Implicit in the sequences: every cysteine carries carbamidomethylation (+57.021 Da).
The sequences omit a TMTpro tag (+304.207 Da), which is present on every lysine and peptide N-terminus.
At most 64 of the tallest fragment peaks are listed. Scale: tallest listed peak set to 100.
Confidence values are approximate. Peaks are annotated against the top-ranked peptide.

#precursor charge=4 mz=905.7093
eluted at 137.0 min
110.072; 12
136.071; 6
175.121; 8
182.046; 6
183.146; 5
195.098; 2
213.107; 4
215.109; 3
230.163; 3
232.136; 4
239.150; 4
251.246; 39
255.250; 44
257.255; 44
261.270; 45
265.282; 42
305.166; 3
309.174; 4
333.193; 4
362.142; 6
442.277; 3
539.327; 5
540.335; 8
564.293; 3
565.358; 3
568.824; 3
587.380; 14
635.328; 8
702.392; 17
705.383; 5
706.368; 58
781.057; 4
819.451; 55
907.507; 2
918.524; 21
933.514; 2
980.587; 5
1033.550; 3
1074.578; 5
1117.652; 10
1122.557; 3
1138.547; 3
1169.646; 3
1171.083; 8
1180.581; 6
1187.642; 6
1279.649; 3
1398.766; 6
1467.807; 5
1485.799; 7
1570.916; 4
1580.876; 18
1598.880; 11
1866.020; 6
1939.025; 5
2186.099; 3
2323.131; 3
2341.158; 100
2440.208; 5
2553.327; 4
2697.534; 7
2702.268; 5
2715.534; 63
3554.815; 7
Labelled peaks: y18 at 2341.158, b5 at 706.368, b6 at 819.451, b7 at 918.524, y6 at 702.392, internal PGK at 587.380, b4 at 635.328, y1 at 175.121, y18^2+ at 1171.083, b9 at 1180.581, b13 at 1866.020, y5 at 539.327, y21 at 2702.268, y19 at 2440.208, y18^3+ at 781.057, y2 at 232.136, y4 at 442.277, b8 at 1033.550, b3 at 564.293, y17^2+ at 1122.557, b10 at 1279.649, y10 at 1138.547, y18-H2O at 2323.131, b13^2+ at 933.514
Proposed peptide: SGDAAIVDM(ox)VPGKPMCVESFSDYPPLGR [secure]
Elemental formula: C146[13C]14H253N35[15N]4O49S3 | Monoisotopic mass: 3618.8018 Da | Error: +1.7 ppm | Matched intensity: 42% | Bonds covered: 16 of 27 | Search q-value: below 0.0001 | Precursor neutral mass: 3618.808 Da
Another precursor seems to contribute: TVPLAGHVGFDSLPDQLVNK, 3+, precursor 905.85. Ions: y2 at 565.358, b7 at 980.587, y7 at 1117.652, b11 at 1398.766, b12 at 1485.799, b13 at 1598.880, b16 at 1939.025

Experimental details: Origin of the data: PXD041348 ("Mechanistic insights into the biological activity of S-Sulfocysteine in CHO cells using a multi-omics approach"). The specimen is from Cricetulus griseus. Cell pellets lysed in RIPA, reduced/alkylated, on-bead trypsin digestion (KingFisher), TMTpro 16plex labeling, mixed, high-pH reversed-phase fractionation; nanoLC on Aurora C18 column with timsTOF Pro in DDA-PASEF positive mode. Proteins were subjected to digestion with trypsin. The data come from timsTOF Pro.